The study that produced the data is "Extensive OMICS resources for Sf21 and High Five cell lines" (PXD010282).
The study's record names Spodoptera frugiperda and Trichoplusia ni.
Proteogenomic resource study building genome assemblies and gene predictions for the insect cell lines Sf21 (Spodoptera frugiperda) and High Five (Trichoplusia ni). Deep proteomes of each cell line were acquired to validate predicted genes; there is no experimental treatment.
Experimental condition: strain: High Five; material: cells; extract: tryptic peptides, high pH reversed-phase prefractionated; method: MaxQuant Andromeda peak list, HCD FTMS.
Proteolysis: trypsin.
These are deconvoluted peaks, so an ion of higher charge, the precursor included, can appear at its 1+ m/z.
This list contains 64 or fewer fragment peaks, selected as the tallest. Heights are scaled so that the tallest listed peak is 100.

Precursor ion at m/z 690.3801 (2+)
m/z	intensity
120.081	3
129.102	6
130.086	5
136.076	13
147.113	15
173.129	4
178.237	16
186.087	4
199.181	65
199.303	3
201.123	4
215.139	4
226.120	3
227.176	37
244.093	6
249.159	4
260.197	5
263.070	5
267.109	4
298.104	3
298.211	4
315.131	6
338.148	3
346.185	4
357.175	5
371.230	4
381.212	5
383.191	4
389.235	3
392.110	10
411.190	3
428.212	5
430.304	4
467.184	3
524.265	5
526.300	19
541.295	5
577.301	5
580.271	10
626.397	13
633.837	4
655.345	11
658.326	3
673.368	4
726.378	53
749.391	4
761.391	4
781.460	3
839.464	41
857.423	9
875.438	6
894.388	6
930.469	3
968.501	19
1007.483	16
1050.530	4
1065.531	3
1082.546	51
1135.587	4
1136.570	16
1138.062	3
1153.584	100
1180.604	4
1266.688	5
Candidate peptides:
1) LLANEIAEHELK | 99%
Modifications: none | Elemental formula: C61H102N16O20 | Mass error: +0.0 ppm | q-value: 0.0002 | Precursor neutral mass: 1378.746 Da
Matched peaks:
129.102: y1-H2O
130.086: y1-NH3
147.113: y1
186.087: int. AN
199.181: a2
227.176: b2
244.093: int. NE
260.197: y2
267.109: int. EH
298.211: b3
315.131: int. ANE
338.148: int. AEH
357.175: int. NEI
371.230: y3-H2O
389.235: y3
428.212: int. LANE
524.265: b5-NH3
526.300: y4
541.295: b5
577.301: y10 2+
633.837: y11 2+
655.345: y5
726.378: y6
839.464: y7
968.501: y8
1065.531: y9-NH3
1082.546: y9
1135.587: y10-H2O
1136.570: y10-NH3
1153.584: y10
1266.688: y11